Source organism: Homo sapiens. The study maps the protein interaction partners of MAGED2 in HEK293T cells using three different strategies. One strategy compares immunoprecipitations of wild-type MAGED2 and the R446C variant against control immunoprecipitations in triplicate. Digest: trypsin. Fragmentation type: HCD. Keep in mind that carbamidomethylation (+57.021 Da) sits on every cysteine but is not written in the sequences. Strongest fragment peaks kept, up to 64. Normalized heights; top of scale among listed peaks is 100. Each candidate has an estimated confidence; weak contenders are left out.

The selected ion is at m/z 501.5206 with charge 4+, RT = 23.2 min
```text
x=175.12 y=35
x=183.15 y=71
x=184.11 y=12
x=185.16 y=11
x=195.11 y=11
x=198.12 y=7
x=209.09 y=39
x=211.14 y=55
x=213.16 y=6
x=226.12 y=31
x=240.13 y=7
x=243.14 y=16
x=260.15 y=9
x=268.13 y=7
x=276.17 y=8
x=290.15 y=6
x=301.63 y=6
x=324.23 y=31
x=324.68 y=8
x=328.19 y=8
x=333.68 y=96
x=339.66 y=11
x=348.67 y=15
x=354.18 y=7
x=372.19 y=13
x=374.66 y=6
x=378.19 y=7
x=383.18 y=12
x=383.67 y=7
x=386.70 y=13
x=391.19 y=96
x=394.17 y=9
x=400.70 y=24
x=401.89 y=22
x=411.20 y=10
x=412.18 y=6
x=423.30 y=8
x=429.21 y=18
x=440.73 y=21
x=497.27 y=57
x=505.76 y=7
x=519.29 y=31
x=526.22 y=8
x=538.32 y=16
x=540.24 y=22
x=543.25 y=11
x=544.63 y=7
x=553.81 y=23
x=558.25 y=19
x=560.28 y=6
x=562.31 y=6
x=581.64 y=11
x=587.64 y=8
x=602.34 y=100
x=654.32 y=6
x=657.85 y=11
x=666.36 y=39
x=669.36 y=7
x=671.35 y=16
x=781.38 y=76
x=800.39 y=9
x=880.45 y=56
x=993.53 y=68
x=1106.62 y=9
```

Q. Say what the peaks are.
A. 175.12 [y1] | 290.15 [y2] | 391.19 [y3] | 519.29 [y4] | 260.15 [y4^2+] | 666.36 [y5] | 333.68 [y5^2+] | 781.38 [y6] | 880.45 [y7] | 440.73 [y7^2+] | 993.53 [y8] | 497.27 [y8^2+] | 1106.62 [y9] | 553.81 [y9^2+] | 602.34 [y10^2+] | 401.89 [y10^3+] | 544.63 [y14^3+] | 587.64 [y15^3+] | 243.14 [b2] | 372.19 [b3] | 429.21 [b4] | 543.25 [b5] | 671.35 [b6] | 800.39 [b7] | 400.70 [b7^2+] | 505.76 [b9^2+] | 562.31 [b10^2+] | 669.36 [b12^2+] | 324.68 [y5-H2O^2+] | 657.85 [y11-H2O^2+] | 226.12 [b2-NH3] | 354.18 [b3-H2O] | 411.20 [b4-H2O] | 412.18 [b4-NH3] | 526.22 [b5-NH3] | 654.32 [b6-NH3] | 183.15 [internal PI-CO] | 185.16 [internal LV-CO] | 211.14 [internal PI] | 213.16 [internal LV] | 276.17 [internal FK] | 324.23 [internal PIL] | 328.19 [internal LVD] | 423.30 [internal PILV] | 538.32 [internal PILVD]

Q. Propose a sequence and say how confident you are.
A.
  NKEGNKEPILVDFKTDR, probability 99%

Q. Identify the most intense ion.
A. At m/z 602.34 the ion is y10^2+, which denotes the last 10 residues (PILVDFKTDR), charge 2+.

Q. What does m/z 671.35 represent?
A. At m/z 671.35: b6, corresponding to the first 6 residues (NKEGNK), charge 1+.

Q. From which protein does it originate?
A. Protein SON (SON, P18583), residues 2327 to 2343.